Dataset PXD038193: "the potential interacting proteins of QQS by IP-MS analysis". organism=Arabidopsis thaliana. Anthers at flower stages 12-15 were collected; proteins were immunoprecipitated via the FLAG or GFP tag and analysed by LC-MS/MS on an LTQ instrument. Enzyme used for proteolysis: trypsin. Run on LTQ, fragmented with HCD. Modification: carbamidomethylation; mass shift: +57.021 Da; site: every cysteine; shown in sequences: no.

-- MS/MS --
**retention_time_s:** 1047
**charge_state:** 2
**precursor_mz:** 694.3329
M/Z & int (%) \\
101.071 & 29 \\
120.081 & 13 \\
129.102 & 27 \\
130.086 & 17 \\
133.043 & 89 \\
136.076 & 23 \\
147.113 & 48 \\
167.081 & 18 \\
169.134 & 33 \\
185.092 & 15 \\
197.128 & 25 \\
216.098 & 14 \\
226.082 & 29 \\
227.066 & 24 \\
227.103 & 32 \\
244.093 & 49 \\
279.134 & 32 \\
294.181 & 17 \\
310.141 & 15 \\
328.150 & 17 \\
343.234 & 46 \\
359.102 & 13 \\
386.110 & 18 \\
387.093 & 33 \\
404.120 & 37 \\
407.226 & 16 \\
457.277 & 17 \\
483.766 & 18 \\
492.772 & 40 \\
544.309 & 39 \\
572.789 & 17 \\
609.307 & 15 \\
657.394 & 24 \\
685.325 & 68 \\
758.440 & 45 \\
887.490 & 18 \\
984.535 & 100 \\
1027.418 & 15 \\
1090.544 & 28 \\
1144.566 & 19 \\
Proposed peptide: QDCPETLSNPVK 0.99
Formula: C57H94N16O22S
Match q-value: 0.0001
Measured neutral mass: 1386.651 Da
Stretches of unproven order: Q1-D2, P10-V11
Peak identities:
mz,ion
147.113,y1
343.234,y3
457.277,y4
544.309,y5
657.394,y6
758.440,y7
887.490,y8
984.535,y9
492.772,y9++
1144.566,y10
572.789,y10++
244.093,b2
404.120,b3
129.102,y1-H2O
130.086,y1-NH3
483.766,y9-H2O++
226.082,b2-H2O
227.066,b2-NH3
386.110,b3-H2O
387.093,b3-NH3
1027.418,b9-H2O
101.071,a1
216.098,a2
685.325,prec-H2O++
169.134,PV-CO internal
197.128,PV internal
227.103,PE internal
310.141,PET-H2O internal
328.150,PET internal
133.043,imm C(cam)